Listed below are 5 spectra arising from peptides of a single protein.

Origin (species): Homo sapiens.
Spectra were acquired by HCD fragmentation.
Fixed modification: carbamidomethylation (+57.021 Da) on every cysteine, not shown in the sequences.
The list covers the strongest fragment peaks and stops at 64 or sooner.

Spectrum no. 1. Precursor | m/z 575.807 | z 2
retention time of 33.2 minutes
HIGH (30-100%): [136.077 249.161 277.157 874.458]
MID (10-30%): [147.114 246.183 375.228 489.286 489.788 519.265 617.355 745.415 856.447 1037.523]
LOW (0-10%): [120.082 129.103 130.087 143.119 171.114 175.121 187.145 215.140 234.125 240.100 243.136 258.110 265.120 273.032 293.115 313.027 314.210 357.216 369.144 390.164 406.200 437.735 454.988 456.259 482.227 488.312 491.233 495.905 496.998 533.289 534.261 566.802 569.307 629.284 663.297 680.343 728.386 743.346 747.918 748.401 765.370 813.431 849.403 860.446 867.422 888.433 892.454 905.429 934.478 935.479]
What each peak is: 874.458 is y7, 249.161 is a2, 277.157 is b2, 136.077 is immonium Y, 745.415 is y6, 1037.523 is y8, 617.355 is y5, 246.183 is y2, 375.228 is y3, 519.265 is y8++, 147.114 is y1, 856.447 is y7-H2O, 488.312 is y4, 406.200 is b3, 293.115 is internal YE, 215.140 is internal EI-CO, 728.386 is y6-NH3, 265.120 is internal YE-CO, 566.802 is precursor-H2O++, 357.216 is y3-H2O, 129.103 is y1-H2O, 240.100 is internal EQ-H2O, 130.087 is y1-NH3, 663.297 is b5, 437.735 is y7++, 258.110 is internal EQ, 534.261 is b4, 905.429 is b7, 243.136 is internal EI
Proposed peptides:
#1 LYEQEIEVK, probability 99%

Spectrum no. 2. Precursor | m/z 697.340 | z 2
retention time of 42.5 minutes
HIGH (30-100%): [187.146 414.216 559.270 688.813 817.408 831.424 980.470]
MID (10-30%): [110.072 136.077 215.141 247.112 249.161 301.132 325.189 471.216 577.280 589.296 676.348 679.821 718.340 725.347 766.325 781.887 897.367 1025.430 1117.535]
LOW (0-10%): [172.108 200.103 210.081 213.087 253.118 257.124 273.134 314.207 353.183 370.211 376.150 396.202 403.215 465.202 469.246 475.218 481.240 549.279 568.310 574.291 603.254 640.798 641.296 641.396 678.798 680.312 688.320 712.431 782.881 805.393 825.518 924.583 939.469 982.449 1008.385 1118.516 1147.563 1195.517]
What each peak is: 559.270 is y8++, 414.216 is b3, 980.470 is y7, 817.408 is y6, 110.072 is immonium H, 718.340 is y5, 136.077 is immonium Y, 589.296 is y4, 247.112 is y2, 577.280 is b4, 301.132 is internal YH, 249.161 is a2, 1117.535 is y8, 676.348 is b5, 574.291 is b8++, 805.393 is b6, 403.215 is y3, 641.296 is y9++ 13C, 640.798 is y9++, 273.134 is internal YH-CO, 1147.563 is b8, 396.202 is b3-H2O
Proposed peptides:
#1 LYHYVEWRPM, probability 90%

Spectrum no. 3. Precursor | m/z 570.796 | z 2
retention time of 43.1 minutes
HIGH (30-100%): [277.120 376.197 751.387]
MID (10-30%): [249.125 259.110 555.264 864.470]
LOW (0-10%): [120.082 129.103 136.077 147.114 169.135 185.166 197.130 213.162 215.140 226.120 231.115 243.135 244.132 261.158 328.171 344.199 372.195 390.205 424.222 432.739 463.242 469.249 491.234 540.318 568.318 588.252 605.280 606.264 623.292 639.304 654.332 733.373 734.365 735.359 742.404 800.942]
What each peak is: 751.387 is y6, 376.197 is y6++, 277.120 is b2, 249.125 is a2, 555.264 is y4, 864.470 is y7, 259.110 is b2-H2O, 424.222 is y3, 169.135 is internal PV-CO, 432.739 is y7++, 654.332 is y5, 261.158 is y2, 372.195 is b3-H2O, 197.130 is internal PV, 390.205 is b3, 734.365 is y6-NH3, 328.171 is internal PVM, 129.103 is y1-H2O, 568.318 is b5-H2O, 120.082 is immonium F, 147.114 is y1, 491.234 is internal PVMY, 605.280 is internal PVMYN, 469.249 is b4-H2O, 136.077 is immonium Y, 244.132 is y2-NH3
Proposed peptides:
#1 EFLPVMYNK, probability 99%

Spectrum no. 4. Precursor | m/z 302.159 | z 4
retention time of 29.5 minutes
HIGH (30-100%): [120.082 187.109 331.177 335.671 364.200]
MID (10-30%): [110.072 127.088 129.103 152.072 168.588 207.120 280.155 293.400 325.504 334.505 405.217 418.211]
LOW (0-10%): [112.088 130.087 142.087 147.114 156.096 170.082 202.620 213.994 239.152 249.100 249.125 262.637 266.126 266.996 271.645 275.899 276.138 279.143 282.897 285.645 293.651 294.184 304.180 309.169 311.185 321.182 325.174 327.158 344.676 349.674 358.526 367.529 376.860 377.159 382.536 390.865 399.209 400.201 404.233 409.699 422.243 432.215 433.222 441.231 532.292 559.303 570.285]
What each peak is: 331.177 is y7+++, 364.200 is y8+++, 120.082 is immonium F, 187.109 is a2, 335.671 is y5-H2O++, 418.211 is y6++, 280.155 is y4++, 110.072 is immonium H, 129.103 is y1-H2O, 405.217 is y3-NH3, 433.222 is internal RFE, 147.114 is y1, 294.184 is y2, 559.303 is y4, 112.088 is immonium R-NH3, 422.243 is y3, 130.087 is y1-NH3, 404.233 is y3-H2O, 279.143 is y6+++, 344.676 is y5++, 570.285 is internal RFEH, 271.645 is y4-NH3++, 266.126 is internal HQ, 532.292 is internal VRFE, 409.699 is y6-NH3++, 276.138 is internal QF, 304.180 is internal RF
Proposed peptides:
#1 DVRFEHQFK, probability 99%

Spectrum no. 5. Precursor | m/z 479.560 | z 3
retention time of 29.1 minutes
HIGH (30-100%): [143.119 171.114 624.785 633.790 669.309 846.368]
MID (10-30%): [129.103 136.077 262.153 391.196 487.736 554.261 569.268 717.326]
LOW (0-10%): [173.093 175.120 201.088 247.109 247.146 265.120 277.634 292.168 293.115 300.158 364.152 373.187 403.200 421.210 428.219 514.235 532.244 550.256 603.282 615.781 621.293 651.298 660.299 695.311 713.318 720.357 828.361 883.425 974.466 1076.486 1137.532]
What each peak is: 669.309 is y10++, 624.785 is y9-H2O++, 143.119 is a2, 633.790 is y9++, 171.114 is b2, 846.368 is y6, 569.268 is y8++, 262.153 is y2, 717.326 is y5, 554.261 is y4, 136.077 is immonium Y, 487.736 is y7++, 391.196 is y3, 292.168 is internal YK, 974.466 is y7, 201.088 is internal AE, 265.120 is internal EY-CO, 660.299 is y10-H2O++, 173.093 is internal AE-CO, 300.158 is b3, 421.210 is internal EYK, 883.425 is b7, 720.357 is b6, 403.200 is internal EYK-H2O, 277.634 is y4++, 550.256 is internal EYKE, 175.120 is y1, 1137.532 is y8, 828.361 is y6-H2O, 293.115 is internal EY, 373.187 is y3-H2O, 364.152 is internal AEY
Proposed peptides:
#1 VAEYKEYYESR, probability 90%

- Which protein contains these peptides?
  Procollagen galactosyltransferase 2 (COLGALT2, Q8IYK4).

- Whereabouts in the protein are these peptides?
  LYHYVEWRPM (112-121), LYEQEIEVK (363-371), DVRFEHQFK (438-446), EFLPVMYNK (524-532), VAEYKEYYESR (535-545).

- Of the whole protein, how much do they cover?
  covered=48; length=626 residues; coverage=8%